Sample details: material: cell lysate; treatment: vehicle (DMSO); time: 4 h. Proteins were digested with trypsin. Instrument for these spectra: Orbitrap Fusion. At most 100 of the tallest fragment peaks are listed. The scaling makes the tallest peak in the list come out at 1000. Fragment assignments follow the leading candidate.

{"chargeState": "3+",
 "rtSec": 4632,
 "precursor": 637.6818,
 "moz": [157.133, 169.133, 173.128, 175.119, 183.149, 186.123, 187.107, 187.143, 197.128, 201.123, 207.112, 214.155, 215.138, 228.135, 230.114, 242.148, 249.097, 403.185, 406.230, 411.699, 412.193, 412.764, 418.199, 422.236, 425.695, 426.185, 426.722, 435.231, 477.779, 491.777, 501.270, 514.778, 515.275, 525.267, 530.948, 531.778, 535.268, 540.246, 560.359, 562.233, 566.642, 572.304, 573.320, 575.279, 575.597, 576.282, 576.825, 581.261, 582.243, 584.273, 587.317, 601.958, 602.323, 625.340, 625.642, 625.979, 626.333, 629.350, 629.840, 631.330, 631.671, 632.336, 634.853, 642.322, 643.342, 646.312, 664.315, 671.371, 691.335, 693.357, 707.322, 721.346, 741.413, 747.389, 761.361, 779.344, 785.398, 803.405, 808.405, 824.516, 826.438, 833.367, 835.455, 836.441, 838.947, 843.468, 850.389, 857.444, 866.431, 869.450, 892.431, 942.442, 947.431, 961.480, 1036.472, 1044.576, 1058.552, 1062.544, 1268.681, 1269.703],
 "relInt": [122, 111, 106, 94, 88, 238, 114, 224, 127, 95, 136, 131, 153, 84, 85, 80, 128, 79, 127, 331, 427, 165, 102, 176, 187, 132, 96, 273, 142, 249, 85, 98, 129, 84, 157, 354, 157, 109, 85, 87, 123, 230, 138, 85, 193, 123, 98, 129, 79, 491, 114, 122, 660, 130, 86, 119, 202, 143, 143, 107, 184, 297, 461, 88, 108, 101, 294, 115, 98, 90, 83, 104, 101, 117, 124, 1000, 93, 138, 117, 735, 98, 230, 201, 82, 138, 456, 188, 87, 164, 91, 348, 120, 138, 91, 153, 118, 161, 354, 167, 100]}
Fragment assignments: 214.155 a2; 242.148 b2; 422.236 y8^2+; 560.359 y5; 625.340 b6-18; 626.333 y12-17^2+; 631.671 prec-18^3+; 634.853 y12^2+; 643.342 b6; 741.413 y14^2+; 826.438 y8-17; 835.455 y16^2+; 836.441 b8-17; 843.468 y8; 1058.552 y10; 1268.681 y12
Leading candidate: QLTSNVPINTPADLSGRK (confidence 0.90)
Formula: C81H139N25O28
Explained intensity: 16%